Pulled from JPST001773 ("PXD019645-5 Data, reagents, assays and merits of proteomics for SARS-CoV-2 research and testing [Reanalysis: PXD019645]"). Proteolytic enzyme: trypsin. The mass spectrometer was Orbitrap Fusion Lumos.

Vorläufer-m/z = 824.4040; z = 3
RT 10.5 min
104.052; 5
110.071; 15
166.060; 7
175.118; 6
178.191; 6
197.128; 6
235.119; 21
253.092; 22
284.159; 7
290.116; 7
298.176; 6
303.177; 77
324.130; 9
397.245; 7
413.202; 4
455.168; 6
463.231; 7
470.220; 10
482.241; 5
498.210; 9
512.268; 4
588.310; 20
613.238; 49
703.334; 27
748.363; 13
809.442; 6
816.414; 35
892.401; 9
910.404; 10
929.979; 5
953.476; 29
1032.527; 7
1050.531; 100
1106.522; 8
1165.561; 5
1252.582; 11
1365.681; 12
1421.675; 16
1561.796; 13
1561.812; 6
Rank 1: SAMAHDPISPVLSDPHLDAVDQR
Reliability: very strong, 99%
Formula: C105H167N31O36S
Bonds covered: 14 of 22
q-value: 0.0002
Precursor neutral mass: 2470.190 Da
Residues whose order the peaks leave open: S1-M3, A4-H5, P7-S9, P10-V11, A19-D21
Fragment matches:
y1 175.12
y2 303.18
y5 588.31
y6 703.33
y7 816.41
y8 953.48
y9 1050.53
y10 1165.56
y11 1252.58
y12 1365.68
y14 1561.80
y17^2 929.98
b3 290.12
b5 498.21
b6 613.24
b9 910.40
b11 1106.52
b14 1421.68
y9-H2O 1032.53
b9-H2O 892.40
a5 470.22
int PV 197.13
int PH 235.12
int HD 253.09
int SPV 284.16
int PIS 298.18
int AHD 324.13
int ISPV 397.25
int DPIS 413.20
int MAHD 455.17
int HDPI 463.23
int PVLSD 512.27
imm. M 104.05
imm. H 110.07